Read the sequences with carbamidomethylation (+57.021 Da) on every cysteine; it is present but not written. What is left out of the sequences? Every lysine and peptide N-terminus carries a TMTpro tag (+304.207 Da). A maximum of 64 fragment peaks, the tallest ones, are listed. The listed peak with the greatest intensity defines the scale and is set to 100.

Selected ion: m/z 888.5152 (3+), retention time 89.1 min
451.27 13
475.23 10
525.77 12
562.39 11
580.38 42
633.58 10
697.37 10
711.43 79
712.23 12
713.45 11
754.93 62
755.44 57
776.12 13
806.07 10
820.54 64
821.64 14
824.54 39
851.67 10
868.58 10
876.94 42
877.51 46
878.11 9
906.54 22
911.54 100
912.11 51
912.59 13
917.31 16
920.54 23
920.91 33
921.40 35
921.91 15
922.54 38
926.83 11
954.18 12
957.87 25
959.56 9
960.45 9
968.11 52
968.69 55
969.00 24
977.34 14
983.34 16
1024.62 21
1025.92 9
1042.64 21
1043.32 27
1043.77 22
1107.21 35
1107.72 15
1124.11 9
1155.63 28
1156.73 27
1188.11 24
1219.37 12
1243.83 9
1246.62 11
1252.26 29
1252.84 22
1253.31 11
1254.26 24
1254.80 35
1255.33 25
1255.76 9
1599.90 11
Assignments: y1 +K = 451.27; y2 +E = 580.38; y3 +M = 711.43; y4 +I = 824.54; y5 +S = 911.54; y6 +L = 1024.62; y7 +M = 1155.63; y14^2 = 1124.11; b6^2 = 633.58; b7^2 +Q = 697.37; b8^2 +D = 754.93; b9^2 +M = 820.54; b10^2 +L = 877.51; b11^2 +S = 920.91; b12^2 +I = 977.34; b13^2 +M = 1042.64; b14^2 +E = 1107.21; y2-H2O = 562.39; b12-H2O^2 = 968.11; y3+i = 712.23
Likeliest peptide: IKVTTNQDMLSIMEK [firm]
Elemental formula: C98[13C]21H206N22[15N]6O34S2; Calculated mass: 2662.5219 Da; Precursor mass error: +0.7 ppm; Precursor neutral mass: 2662.524 Da; Residues whose order the peaks leave open: K2-N6

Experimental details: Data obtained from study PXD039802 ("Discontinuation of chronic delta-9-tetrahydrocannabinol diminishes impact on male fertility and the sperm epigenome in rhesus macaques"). The sample was sourced from Macaca mulatta. Digestion protease: trypsin. Note that the instrument was Orbitrap Fusion. The fragment scans are low resolution (about ±0.5 m/z).